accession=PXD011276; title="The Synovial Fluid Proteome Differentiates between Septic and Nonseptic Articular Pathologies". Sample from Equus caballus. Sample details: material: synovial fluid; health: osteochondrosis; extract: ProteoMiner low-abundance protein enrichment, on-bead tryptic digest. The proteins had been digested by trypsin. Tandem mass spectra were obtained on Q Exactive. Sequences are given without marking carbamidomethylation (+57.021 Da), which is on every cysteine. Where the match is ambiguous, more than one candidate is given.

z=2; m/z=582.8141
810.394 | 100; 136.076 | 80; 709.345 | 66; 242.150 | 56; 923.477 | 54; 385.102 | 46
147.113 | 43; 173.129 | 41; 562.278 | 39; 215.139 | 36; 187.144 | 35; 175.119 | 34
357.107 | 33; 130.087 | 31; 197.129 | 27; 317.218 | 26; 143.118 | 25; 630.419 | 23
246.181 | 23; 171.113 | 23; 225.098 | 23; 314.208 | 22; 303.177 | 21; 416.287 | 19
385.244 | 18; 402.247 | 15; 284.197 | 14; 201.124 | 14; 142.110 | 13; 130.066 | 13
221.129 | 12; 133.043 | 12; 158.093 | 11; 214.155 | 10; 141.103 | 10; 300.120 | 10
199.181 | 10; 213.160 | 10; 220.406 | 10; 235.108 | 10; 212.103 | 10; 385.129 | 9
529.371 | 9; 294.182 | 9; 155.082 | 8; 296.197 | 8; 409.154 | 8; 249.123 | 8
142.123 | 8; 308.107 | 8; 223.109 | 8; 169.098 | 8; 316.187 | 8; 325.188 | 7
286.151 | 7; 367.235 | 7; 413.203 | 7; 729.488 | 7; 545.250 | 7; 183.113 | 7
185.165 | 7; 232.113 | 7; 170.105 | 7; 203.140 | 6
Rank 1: AGILTFCVGAR (firm)
Chemical formula: C51H85N15O14S
Error: +1.3 ppm
Share of listed intensity explained: 36%
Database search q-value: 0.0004
From protein: Collagen alpha-3(VI) chain (COL6A3, A0A5F5PTP6)
Position in protein: 875-885
Protein's organism: Equus caballus
Fragment annotation:
- 175.119: y1
- 303.177: y3
- 402.247: y4
- 562.278: y5
- 709.345: y6
- 810.394: y7
- 923.477: y8
- 242.150: b3
- 158.093: y1-NH3
- 286.151: y3-NH3
- 545.250: y5-NH3
- 214.155: a3
- 284.197: int(GIL)
- 385.244: int(GILT)
- 409.154: int(TFC)
- 133.043: immonium C(cam)